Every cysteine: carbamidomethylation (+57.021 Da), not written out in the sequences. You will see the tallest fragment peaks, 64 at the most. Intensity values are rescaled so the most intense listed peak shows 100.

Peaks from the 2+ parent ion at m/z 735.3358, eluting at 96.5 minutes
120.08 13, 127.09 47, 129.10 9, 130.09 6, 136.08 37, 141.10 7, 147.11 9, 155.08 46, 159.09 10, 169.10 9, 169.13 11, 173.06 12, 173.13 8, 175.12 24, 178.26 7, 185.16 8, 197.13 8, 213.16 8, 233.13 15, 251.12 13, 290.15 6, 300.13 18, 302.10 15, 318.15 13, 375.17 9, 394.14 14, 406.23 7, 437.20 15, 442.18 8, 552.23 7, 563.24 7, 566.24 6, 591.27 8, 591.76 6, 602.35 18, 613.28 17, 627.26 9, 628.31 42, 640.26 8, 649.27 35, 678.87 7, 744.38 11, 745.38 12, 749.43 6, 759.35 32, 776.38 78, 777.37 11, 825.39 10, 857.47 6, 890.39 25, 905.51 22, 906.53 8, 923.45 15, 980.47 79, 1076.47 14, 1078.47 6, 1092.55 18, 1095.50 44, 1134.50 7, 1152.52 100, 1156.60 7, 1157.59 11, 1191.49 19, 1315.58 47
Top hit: GPYGN(deam)GFPLEMMR
Estimated confidence: 99%
Modified residues: deamidation on N5
Mass error: +6.2 ppm
Explained intensity: 56%
What each peak is: {"imm. F": 120.08, "a2": 127.09, "imm. Y": 136.08, "b2": 155.08, "int. GN(deam)": 173.06, "y1": 175.12, "a3": 290.15, "b3-H2O": 300.13, "b3": 318.15, "b4": 375.17, "y3": 437.20, "y4": 566.24, "y6-NH3": 759.35, "y6": 776.38, "y7": 923.45, "y8": 980.47, "y9-NH3": 1078.47, "y9": 1095.50, "y10-H2O": 1134.50, "y10": 1152.52, "y11": 1315.58}

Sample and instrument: The sample comes from Moorella thermoacetica ATCC 39073. The sample: strain: ATCC 39073. Protease used: trypsin. Setup: Orbitrap Fusion Lumos, HCD.